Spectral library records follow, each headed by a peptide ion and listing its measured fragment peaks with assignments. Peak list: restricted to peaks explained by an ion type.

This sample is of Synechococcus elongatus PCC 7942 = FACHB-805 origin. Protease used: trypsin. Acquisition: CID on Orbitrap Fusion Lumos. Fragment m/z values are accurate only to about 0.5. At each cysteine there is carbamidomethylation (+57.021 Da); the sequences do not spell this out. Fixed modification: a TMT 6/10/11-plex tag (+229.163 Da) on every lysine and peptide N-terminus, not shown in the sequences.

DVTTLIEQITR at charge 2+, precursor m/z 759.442
345.21 667 [b1]
416.35 251 [a2]
444.34 340 [b2]
499.41 145 [y4-H2O]
517.38 944 [y4 or a3]
545.45 265 [b3]
628.43 316 [b4-H2O or y5-H2O]
646.37 781 [b4 or y5]
731.51 201 [a5]
741.52 999 [b5-H2O]
750.70 902 [p-H2O++]
872.55 733 [y7 or b6]
973.64 415 [y8]
974.62 180 [y8 13C]
1001.69 670 [b7]
1002.75 354 [b7 13C]
1074.61 784 [y9]
1075.70 440 [y9 13C]
1129.71 275 [b8]
1130.78 153 [b8 13C]
1173.72 446 [y10]
1174.75 237 [y10 13C]
1242.66 163 [b9]
Certainty: very strong, 99%

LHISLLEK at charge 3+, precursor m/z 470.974
297.25 96 [b3++]
309.75 82 [y3++]
331.82 260 [b4-H2O++]
340.79 323 [b4++]
366.38 61 [y4++]
376.27 365 [y1]
377.27 51 [y1 13C]
388.31 999 [b5-H2O++]
397.34 631 [b5++]
409.81 41 [y5++]
453.89 572 [b6++]
465.00 131 [p-H2O+++]
480.30 193 [b2]
481.26 37 [b2 13C]
487.36 39 [y2-H2O]
505.31 944 [y2]
506.29 203 [y2 13C]
518.45 509 [b7++]
593.39 88 [b3]
594.39 32 [b3 13C]
618.43 404 [y3]
619.42 121 [y3 13C]
662.44 35 [b4-H2O]
663.42 14 [b4-H2O 13C]
680.42 88 [b4]
681.41 27 [b4 13C]
731.48 101 [y4]
732.44 40 [y4 13C]
793.54 71 [b5]
794.60 26 [b5 13C]
818.54 59 [y5]
819.54 21 [y5 13C]
Certainty: very strong, 99%